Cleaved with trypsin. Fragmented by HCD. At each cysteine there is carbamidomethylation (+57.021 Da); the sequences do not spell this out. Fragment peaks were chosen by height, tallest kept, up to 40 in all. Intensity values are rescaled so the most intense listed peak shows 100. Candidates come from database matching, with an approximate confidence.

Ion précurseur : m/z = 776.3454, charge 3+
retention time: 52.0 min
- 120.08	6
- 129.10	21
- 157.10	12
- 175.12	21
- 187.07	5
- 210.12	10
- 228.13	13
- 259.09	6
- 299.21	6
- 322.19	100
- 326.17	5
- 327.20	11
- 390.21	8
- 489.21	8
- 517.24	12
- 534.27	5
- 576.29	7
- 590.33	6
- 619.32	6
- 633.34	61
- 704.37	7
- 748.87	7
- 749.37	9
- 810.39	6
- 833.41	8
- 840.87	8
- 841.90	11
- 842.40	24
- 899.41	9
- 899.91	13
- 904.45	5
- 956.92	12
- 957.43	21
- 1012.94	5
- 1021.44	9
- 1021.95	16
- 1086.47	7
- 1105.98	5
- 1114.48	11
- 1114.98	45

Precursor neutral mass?
Applying (m/z − 1.00728) × 3 yields 2326.014 Da.

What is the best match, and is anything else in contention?
VGEEDDGEYRCLAENSLGSAR
Confidence: confident, 99%

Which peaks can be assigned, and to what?
129.10 → a2
157.10 → b2
175.12 → y1
390.21 → y4
590.33 → y6
704.37 → y7
748.87 → y13^2
749.37 → y13^2+i
833.41 → y8
841.90 → y15^2
899.41 → y16^2
899.91 → y16^2+i
904.45 → y9
956.92 → y17^2
957.43 → y17^2+i
1012.94 → y18-17^2
1021.44 → y18^2
1021.95 → y18^2+i
1114.48 → y20^2

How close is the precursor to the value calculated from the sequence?
We calculate m/z 776.3450, so the error is +0.5 ppm.